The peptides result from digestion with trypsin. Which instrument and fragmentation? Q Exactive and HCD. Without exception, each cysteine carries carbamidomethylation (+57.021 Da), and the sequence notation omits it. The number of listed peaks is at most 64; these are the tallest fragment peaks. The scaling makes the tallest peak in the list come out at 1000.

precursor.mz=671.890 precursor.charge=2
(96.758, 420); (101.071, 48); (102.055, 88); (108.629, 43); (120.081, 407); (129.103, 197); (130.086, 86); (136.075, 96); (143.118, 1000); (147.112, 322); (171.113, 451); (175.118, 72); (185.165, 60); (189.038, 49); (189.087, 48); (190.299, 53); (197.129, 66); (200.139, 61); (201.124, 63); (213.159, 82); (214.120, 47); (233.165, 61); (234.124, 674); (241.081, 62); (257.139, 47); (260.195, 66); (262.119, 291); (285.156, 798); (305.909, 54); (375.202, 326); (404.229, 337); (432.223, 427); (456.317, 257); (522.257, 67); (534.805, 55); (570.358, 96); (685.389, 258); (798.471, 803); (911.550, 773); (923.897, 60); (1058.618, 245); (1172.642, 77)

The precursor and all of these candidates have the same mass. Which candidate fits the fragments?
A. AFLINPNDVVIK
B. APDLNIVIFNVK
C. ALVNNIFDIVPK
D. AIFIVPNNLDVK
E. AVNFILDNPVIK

Answer: E

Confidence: secure
Peak annotations:
a2 143.118
y7 798.471
b3 285.156
y8 911.550
int. NF-28 234.124
b2 171.113
b4 432.223
imm. F 120.081
a4 404.229
int. NFI 375.202
y1 147.112
int. NF 262.119
y6 685.389
y4 456.317
y9 1058.618
y1-18 129.103
y5 570.358
y1-17 130.086
int. VI 213.159
int. PV 197.129
y2 260.195
int. VI-28 185.165
int. VN 214.120